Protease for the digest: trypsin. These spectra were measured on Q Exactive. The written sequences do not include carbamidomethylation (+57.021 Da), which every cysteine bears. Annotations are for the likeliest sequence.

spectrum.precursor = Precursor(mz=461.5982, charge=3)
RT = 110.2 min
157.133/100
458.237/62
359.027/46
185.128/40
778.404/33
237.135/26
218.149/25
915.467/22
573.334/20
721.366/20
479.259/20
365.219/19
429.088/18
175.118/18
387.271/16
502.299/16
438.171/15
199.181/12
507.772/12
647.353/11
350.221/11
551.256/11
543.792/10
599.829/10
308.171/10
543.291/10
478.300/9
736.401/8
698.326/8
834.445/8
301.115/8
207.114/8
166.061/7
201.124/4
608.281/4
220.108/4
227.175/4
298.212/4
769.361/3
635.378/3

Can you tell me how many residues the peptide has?
Its length is 13 residues.

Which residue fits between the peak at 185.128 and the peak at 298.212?
The observed gap, 113.084, agrees with the residue mass of leucine or isoleucine (L/I), 113.084.

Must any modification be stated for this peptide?
None.

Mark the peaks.
218.149: y2, 365.219: y3, 478.300: y4, 778.404: y7, 915.467: y8, 458.237: y8²⁺, 507.772: y9²⁺, 543.291: y10²⁺, 599.829: y11²⁺, 185.128: b2, 298.212: b3, 201.124: y2-NH3, 157.133: a2, 199.181: LI-CO internal, 227.175: LI internal, 237.135: VH internal, 301.115: GNE internal, 308.171: AVH internal, 438.171: HGNE internal, 543.792: y10²⁺ M+1

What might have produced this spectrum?
ALIAVHGNEIFAK (confidence 0.99)

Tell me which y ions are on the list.
y2, y3, y4, y7, y8, y9, y10 and y11.

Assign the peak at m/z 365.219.
Assignment for m/z 365.219: y3, i.e. the last 3 residues (FAK), charge 1+.